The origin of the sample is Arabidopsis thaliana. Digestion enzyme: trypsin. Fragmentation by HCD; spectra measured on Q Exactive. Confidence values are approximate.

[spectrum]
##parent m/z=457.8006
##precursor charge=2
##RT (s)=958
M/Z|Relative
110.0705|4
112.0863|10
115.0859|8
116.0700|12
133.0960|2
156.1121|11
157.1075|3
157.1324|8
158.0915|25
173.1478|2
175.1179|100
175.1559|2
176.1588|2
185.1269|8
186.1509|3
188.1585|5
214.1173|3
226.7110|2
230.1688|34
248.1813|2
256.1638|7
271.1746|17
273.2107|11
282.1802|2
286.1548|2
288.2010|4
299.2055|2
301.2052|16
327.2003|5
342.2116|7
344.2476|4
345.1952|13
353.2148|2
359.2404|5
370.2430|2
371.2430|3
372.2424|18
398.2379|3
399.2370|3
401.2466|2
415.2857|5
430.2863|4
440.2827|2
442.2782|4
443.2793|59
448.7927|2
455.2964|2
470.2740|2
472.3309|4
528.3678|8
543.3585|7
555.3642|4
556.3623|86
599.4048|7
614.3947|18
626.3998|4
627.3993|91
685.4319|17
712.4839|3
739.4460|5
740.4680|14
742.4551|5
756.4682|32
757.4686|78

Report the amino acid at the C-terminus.
Arginine, i.e. R.

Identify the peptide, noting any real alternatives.
(+229.16)-AAALALR
Reliability: 99%

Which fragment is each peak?
175.12 -> y1+; 627.40 -> b5+; 556.36 -> b4+; 443.28 -> b3+; 230.17 -> intact tag; 158.09 -> y1-NH3+; 372.24 -> b2+; 614.39 -> y6+; 271.17 -> y2-NH3+; 301.21 -> b1+; 273.21 -> a1+; 112.09 -> R-NH3 immonium; 528.37 -> a4+; 157.13 -> int(AL-CO); 185.13 -> int(AL); 543.36 -> y5+; 342.21 -> y3-NH3+; 256.16 -> int(AAL); 599.40 -> a5+; 415.29 -> a3+; 327.20 -> int(AALA); 359.24 -> y3+; 344.25 -> a2+; 288.20 -> y2+; 157.11 -> y1-H2O+; 448.79 -> precursor-H2O++; 455.30 -> y4-NH3+